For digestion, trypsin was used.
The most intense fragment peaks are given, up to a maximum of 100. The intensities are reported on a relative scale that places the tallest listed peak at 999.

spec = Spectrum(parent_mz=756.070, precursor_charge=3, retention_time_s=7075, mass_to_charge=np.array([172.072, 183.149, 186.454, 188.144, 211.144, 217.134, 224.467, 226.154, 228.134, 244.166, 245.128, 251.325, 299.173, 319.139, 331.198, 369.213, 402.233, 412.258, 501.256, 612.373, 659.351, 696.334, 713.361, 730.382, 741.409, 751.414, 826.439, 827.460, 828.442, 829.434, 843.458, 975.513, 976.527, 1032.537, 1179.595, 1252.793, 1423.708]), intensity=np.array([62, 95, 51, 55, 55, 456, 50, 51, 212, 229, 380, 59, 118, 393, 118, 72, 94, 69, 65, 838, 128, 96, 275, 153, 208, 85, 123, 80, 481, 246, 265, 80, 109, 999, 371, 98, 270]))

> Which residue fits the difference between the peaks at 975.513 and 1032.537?
Gap: 57.024 | Match: glycine (G) | Residue mass: 57.021

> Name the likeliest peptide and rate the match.
NGFINLALPFFGFSEPIASPK (confidence 0.99)

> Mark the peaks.
y10 1032.537 | y6 612.373 | y8 828.442 | int(PF-CO) 217.134 | b3 319.139 | int(PF) 245.128 | y11 1179.595 | b7-NH3 713.361 | y13 1423.708 | b8 843.458 | y2 244.166 | int(IN) 228.134 | y7 741.409 | b7 730.382 | b6 659.351 | b8-NH3 826.439 | y3 331.198 | int(NLA) 299.173 | int(LP-CO) 183.149 | y4 402.233 | y9 975.513 | int(PIAS) 369.213 | b2 172.072 | int(LP) 211.144 | y2-H2O 226.154